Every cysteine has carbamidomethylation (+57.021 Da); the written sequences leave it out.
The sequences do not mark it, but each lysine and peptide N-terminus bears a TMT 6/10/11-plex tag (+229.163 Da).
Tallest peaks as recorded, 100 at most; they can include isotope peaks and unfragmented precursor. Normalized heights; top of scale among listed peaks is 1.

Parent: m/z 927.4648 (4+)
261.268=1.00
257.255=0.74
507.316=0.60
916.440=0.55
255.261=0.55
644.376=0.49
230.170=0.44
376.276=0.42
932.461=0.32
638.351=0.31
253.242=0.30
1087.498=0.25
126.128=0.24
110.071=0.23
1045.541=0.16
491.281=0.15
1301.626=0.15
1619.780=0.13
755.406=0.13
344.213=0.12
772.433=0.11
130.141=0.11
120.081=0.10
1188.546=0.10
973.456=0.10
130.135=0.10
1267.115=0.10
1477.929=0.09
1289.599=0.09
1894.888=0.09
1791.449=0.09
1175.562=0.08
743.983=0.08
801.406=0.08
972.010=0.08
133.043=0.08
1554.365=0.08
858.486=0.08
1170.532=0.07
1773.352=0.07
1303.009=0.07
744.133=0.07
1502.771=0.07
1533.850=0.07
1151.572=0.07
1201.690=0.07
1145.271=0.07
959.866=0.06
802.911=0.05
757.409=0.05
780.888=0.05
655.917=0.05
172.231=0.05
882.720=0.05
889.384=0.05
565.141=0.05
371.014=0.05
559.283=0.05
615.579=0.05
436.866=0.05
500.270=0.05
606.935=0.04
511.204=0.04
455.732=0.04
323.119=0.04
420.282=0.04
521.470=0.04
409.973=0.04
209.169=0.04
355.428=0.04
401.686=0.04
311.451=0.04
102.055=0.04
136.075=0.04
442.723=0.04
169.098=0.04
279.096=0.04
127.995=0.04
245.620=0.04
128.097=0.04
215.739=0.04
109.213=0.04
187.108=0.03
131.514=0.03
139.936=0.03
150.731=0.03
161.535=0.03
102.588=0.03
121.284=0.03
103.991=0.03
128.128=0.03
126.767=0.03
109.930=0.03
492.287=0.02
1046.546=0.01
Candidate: NFFYDGNTLKDVSEETVDELCQHMK
Match confidence: confident
Other candidates: none
Theoretical neutral mass: 3705.8263 Da
Share of listed intensity explained: 52%
Bonds covered: 17 of 24
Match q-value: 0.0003
Taxon: Mytilus galloprovincialis
Neutral mass: 3705.830 Da
Order not shown by the fragments: K10-V17
Ion assignments: {"376.28": "y1", "507.32": "y2", "644.38": "y3", "772.43": "y4", "932.46": "y5", "1045.54": "y6", "1289.60": "y8", "344.21": "b1", "491.28": "b2", "638.35": "b3", "801.41": "b4", "916.44": "b5", "973.46": "b6", "1087.50": "b7", "1188.55": "b8", "1301.63": "b9", "1267.12": "b18 2+", "755.41": "y4-NH3", "1170.53": "b8-H2O", "972.01": "b13-NH3 2+", "1151.57": "b16-NH3 2+", "169.10": "internal VS-H2O", "187.11": "internal VS", "279.10": "internal YD", "102.06": "immonium E", "110.07": "immonium H", "120.08": "immonium F", "133.04": "immonium C(cam)", "136.08": "immonium Y", "230.17": "cleaved tag", "126.13": "tag reporter", "128.13": "tag reporter", "130.14": "tag reporter", "130.14": "tag reporter", "492.29": "b2 M+1", "1046.55": "y6 M+1"}

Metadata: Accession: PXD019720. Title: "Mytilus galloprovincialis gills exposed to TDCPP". The sample derives from Mytilus galloprovincialis. Sample conditions: run type: fraction series; material: gills; mixed conditions: control, solvent control (acetone) and TDCPP 10 µg/L at 7 and 28 days; extract: high pH reversed-phase peptide fraction; fraction: fraction 5. The proteins had been digested by trypsin. The measurements were made on LTQ Orbitrap Elite.